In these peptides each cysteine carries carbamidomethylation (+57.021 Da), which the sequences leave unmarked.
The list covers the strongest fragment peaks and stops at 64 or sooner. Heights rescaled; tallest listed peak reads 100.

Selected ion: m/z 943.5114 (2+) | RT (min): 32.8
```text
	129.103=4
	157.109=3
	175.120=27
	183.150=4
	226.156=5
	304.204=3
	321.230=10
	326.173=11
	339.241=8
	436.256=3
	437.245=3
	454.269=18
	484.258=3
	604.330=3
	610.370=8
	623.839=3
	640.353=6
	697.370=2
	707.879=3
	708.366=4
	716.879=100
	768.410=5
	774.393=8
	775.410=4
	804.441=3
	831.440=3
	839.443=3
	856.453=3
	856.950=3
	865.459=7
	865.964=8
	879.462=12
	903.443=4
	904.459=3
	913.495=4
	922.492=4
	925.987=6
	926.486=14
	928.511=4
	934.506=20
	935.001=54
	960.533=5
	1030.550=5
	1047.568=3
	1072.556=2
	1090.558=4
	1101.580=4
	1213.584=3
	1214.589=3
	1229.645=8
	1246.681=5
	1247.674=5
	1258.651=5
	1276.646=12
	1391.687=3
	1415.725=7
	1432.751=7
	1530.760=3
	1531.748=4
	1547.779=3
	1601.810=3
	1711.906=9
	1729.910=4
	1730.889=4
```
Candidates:
1) KPIDWGAASPAVQSFRR	99%
Modifications: none
Precursor mass error: +6.6 ppm
Protein: Gamma-crystallin S (CRYGS, P22914)
Taxon: Homo sapiens
Neutral mass: 1885.008 Da
Matched peaks: {"y1-H2O": 157.109, "y1": 175.120, "b2": 226.156, "b3-H2O": 321.230, "internal-PID": 326.173, "b3": 339.241, "b4-H2O": 436.256, "b4-NH3": 437.245, "b4": 454.269, "y12++": 623.839, "b5": 640.353, "b6": 697.370, "y13-H2O++": 707.879, "y13-NH3++": 708.366, "y13++": 716.879, "b7": 768.410, "y14++": 774.393, "b8": 839.443, "b16++": 856.453, "b16++ isotope": 856.950, "y16++": 879.462, "b9": 926.486, "p-H2O++": 934.506, "p-NH3++": 935.001, "y8": 960.533, "y9-NH3": 1030.550, "y9": 1047.568, "y10-NH3": 1101.580, "y12-NH3": 1229.645, "y12": 1246.681, "y13-NH3": 1415.725, "y13": 1432.751, "y14-NH3": 1530.760, "y14": 1547.779, "b16": 1711.906}

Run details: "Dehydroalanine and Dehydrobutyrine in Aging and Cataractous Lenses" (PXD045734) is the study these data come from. The sample analysed here came from Homo sapiens. The study quantifies dehydroalanine and dehydrobutyrine modifications on human lens proteins as a function of donor age and age-related nuclear cataract. Lenses from donors of different age groups, with or without cataract, were dissected into regions and fractionated by solubility before label-free proteomics. The sample: material: lens fiber cells; extract: urea-insoluble fraction. enzyme=trypsin. The measurements used Q Exactive as the mass spectrometer and HCD for fragmentation.